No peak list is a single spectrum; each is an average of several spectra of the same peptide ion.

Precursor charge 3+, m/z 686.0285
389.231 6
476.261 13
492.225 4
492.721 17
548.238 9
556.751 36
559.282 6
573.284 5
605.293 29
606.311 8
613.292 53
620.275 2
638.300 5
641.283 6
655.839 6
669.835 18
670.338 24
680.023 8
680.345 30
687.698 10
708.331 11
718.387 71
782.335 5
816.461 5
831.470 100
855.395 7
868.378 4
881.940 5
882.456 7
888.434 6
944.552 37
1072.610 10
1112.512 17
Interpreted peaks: y3+ +LEK = 389.231 | y4+ +S = 476.261 | y6+ +IE = 718.387 | y7+ +L = 831.470 | y8+ +L = 944.552 | y9+ +Q = 1072.610 | b6+ = 708.331 | b7+ +F = 855.395 | b8++ +E = 492.721 | b9++ +Q = 556.751 | b10++ +L = 613.292 | b11++ +L = 669.835 | b5-NH3+ = 620.275 | b9-NH3++ = 548.238 | b15-H2O++ = 881.940 | precursor-H2O+++ = 680.023 | precursor-NH3+++ = 680.345 | b11++ M+1 = 670.338 | b15-H2O++ M+1 = 882.456
Likeliest peptide: KENHQAFEQLLIESLEK (confidence 99%)
Molecular formula: C91H146N24O30
Theoretical neutral mass: 2055.0637 Da
Order not shown by the fragments: K1-A6, I12-E13, L15-K17

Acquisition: The sample material stems from Zea mays. MS2 fragmentation method: CID.